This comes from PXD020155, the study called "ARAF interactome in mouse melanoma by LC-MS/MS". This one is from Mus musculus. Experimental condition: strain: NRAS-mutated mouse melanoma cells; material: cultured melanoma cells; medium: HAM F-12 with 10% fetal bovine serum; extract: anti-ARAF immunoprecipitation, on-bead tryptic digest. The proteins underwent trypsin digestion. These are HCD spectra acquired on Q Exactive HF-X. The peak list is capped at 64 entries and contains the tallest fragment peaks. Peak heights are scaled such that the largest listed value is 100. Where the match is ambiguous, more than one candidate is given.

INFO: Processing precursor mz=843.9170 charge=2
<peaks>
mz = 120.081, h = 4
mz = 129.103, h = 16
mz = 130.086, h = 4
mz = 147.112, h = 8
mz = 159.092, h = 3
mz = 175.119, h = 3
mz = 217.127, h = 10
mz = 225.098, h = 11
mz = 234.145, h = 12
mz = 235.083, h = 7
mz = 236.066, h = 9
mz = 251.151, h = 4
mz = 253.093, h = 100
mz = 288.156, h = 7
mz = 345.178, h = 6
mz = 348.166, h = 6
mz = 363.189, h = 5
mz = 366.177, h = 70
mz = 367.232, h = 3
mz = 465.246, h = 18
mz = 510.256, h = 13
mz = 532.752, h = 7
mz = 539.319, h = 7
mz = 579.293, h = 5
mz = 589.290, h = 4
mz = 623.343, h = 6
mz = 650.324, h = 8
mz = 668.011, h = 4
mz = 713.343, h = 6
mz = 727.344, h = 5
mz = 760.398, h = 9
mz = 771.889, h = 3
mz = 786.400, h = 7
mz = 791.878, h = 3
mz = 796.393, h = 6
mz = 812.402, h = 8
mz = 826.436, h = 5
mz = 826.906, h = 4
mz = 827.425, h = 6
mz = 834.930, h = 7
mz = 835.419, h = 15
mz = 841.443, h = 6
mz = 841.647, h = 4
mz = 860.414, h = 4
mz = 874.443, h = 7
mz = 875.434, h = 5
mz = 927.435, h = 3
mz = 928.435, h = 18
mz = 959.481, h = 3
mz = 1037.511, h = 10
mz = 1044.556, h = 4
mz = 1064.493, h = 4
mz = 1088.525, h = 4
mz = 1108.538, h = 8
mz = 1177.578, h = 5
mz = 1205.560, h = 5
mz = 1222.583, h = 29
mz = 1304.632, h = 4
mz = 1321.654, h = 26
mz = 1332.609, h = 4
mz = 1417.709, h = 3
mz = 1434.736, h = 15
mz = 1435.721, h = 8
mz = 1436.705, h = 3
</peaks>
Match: DHLVNAYNHLFESK
Probability correct: 99%
PTMs: none
Chemical formula: C76H111N21O23
Precursor error: +1.9 ppm
Share of listed intensity explained: 73%
Source protein: Peptidyl-prolyl cis-trans isomerase FKBP3 (Fkbp3, Q62446)
Residues: 57-70
Protein's organism: Mus musculus
Neutral mass: 1685.819 Da
Order not shown by the fragments: none
Marked peaks: 120.08 is F immonium | 129.10 is y1-H2O | 130.09 is y1-NH3 | 147.11 is y1 | 225.10 is a2 | 234.15 is y2 | 235.08 is b2-H2O | 251.15 is int(HL) | 253.09 is b2 | 345.18 is y3-H2O | 348.17 is b3-H2O | 363.19 is y3 | 366.18 is b3 | 465.25 is b4 | 510.26 is y4 | 532.75 is b9++ | 579.29 is b5 | 589.29 is b10++ | 623.34 is y5 | 650.32 is b6 | 727.34 is b12++ | 760.40 is y6 | 786.40 is y13++ | 874.44 is y7 | 927.44 is b8 | 1037.51 is y8 | 1064.49 is b9 | 1108.54 is y9 | 1177.58 is b10 | 1205.56 is y10-NH3 | 1222.58 is y10 | 1304.63 is y11-NH3 | 1321.65 is y11 | 1417.71 is y12-NH3 | 1434.74 is y12